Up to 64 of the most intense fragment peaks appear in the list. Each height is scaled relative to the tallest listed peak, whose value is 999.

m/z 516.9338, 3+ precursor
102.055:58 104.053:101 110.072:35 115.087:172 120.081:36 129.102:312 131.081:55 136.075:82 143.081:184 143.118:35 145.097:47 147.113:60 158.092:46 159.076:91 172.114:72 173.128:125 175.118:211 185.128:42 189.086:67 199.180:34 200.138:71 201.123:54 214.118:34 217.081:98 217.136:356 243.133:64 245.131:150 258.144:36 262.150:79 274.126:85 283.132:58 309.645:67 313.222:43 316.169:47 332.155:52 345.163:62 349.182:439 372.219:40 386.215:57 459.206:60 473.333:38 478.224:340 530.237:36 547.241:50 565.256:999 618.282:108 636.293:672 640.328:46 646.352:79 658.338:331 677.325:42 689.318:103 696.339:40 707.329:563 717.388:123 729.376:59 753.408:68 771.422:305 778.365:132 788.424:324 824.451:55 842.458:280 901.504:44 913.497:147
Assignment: AKLETDLAAASESSR
Confidence: 0.98
Modifications: none
Molecular formula: C63H109N19O26
Intensity explained: 73%
Order taken from the database: A1-K2, E4-D6
Assigned peaks: 102.055 -> imm E, 115.087 -> internal AA-CO, 131.081 -> internal AS-CO, 143.081 -> internal AA, 158.092 -> y_1-NH3, 159.076 -> internal AS, 175.118 -> y_1, 185.128 -> internal LA, 189.086 -> internal TD-CO, 200.138 -> b_2, 214.118 -> internal AAA, 217.081 -> internal TD, 243.133 -> internal LE, 262.150 -> y_2, 274.126 -> y_5-H2O++, 283.132 -> y_5++, 309.645 -> y_6-H2O++, 313.222 -> b_3, 332.155 -> y_3-NH3, 345.163 -> y_7-H2O++, 349.182 -> y_3, 386.215 -> b_7++, 459.206 -> internal LETD, 478.224 -> y_4, 547.241 -> y_5-H2O, 565.256 -> y_5, 618.282 -> y_6-H2O, 636.293 -> y_6, 640.328 -> b_6-H2O, 658.338 -> b_6, 689.318 -> y_7-H2O, 707.329 -> y_7, 753.408 -> b_7-H2O, 771.422 -> b_7, 778.365 -> y_8, 824.451 -> b_8-H2O, 842.458 -> b_8, 913.497 -> b_9

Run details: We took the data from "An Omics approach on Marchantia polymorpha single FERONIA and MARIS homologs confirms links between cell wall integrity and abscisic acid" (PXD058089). The sample was prepared from Marchantia polymorpha. The study compares Marchantia polymorpha knock-down mutants of the FERONIA homolog (Mpfer-1) and the MARIS homolog (Mpmri-1) with wild-type Tak-1 and Tak-2 by transcriptomics and proteomics. It asks how these cell wall integrity components regulate defense and abscisic acid responses. Experimental condition: run type: fraction series; material: thallus with rhizoids; pooled conditions: Tak-1, Tak-2, Mpfer-1, Mpmri-1; extract: strong cation exchange fractionation; fraction: SCX fraction 7. Peptides were produced with trypsin as the protease. Instrument = Q Exactive Plus; fragmentation = HCD.